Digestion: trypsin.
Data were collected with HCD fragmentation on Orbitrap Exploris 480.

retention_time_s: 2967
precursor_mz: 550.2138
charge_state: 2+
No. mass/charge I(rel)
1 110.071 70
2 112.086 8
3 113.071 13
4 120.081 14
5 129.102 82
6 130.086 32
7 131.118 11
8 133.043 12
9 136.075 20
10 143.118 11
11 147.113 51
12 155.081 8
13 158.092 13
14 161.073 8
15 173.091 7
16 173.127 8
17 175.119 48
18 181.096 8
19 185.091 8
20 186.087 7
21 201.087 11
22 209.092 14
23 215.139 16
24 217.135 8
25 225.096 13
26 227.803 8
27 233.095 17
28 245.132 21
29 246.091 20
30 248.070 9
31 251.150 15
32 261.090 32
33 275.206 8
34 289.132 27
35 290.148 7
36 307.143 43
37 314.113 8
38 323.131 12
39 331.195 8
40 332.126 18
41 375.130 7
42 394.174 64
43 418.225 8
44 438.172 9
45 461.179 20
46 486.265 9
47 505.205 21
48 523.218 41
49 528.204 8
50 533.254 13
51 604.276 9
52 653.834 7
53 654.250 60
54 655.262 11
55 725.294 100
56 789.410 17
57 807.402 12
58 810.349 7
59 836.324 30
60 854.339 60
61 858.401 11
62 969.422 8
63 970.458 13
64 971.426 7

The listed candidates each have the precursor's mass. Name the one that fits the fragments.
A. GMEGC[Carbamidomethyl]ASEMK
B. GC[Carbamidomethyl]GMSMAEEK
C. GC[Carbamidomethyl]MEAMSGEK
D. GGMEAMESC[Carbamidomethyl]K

GGMEAMESC[Carbamidomethyl]K, option D. How many b and y ions does each candidate match? 3 for A, 1 for B, 1 for C and 9 for D.

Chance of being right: 99%
Annotation: 129.102 is y1-18, 130.086 is y1-17, 133.043 is immonium C(cam), 147.113 is y1, 173.091 is int(EA-28), 201.087 is int(EA), 233.095 is int(ME-28), 246.091 is b3, 248.070 is int(SC[Carbamidomethyl]), 261.090 is int(ME), 289.132 is y2-18, 307.143 is y2, 332.126 is int(MEA), 375.130 is b4, 394.174 is y3, 505.205 is y4-18, 523.218 is y4, 654.250 is y5, 725.294 is y6, 836.324 is y7-18, 854.339 is y7